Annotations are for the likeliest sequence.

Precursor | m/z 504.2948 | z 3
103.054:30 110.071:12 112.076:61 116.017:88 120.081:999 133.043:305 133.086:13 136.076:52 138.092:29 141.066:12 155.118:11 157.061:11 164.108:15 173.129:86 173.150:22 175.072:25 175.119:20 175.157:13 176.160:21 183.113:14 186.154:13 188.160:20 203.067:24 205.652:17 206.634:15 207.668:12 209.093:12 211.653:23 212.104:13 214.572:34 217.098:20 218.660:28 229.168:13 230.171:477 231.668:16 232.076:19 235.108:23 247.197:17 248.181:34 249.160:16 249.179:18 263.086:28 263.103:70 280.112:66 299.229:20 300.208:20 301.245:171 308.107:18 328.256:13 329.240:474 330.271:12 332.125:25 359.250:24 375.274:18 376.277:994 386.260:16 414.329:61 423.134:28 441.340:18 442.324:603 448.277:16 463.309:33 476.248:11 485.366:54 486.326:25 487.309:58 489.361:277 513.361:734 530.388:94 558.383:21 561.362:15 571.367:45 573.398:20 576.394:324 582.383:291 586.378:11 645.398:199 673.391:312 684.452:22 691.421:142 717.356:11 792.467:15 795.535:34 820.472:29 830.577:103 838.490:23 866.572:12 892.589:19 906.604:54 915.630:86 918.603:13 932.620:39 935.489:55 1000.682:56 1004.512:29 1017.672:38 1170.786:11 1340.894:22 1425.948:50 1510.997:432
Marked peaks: 376.28 (y(1) +K[TMT6plex]); 489.36 (y(2) +L); 576.39 (y(3) +S); 691.42 (y(4) +D); 838.49 (y(5) +F); 329.24 (b(1) +[TMT6plex]-V); 442.32 (b(2) +I); 513.36 (b(3) +A); 673.39 (b(4) +C[Carbamidomethyl]); 935.49 (b(6) +FD); 359.25 (y(1)-NH3); 558.38 (y(3)-H2O); 1004.51 (b(7)-H2O); 301.25 (a(1)); 414.33 (a(2)); 485.37 (a(3)); 645.40 (a(4)); 175.07 (internal DS-CO); 203.07 (internal DS); 232.08 (internal AC[Carbamidomethyl]); 235.11 (internal FD-CO); 263.10 (internal FD); 280.11 (internal C[Carbamidomethyl]F-CO); 308.11 (internal C[Carbamidomethyl]F); 423.13 (internal C[Carbamidomethyl]FD); 120.08 (immonium F); 133.04 (immonium C(cam)); 230.17 (tag ion)
Top candidate: [TMT6plex]-VIAC[Carbamidomethyl]FDSLK[TMT6plex] - high, 99%
Chemical formula: C63[13C]8H117N13[15N]2O18S
Precursor error: -0.3 ppm
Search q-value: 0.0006
Residues the ladder does not order: none

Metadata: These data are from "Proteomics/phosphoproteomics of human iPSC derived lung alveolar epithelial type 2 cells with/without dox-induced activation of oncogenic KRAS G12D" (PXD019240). The sample originates from Homo sapiens. The sample: strain: iPSC line with NKX2-1 GFP and SFTPC tdTomato reporters; material: iPSC-derived alveolar epithelial type 2 cells; genotype: doxycycline-inducible KRAS G12D in AAVS1; extract: whole proteome; tmt mix: doxycycline vs vehicle. The digest was prepared with trypsin. The instrument in this experiment was Q Exactive HF-X. The peak lists were processed by MaxQuant, which moves fragments of known charge to their 1+ m/z.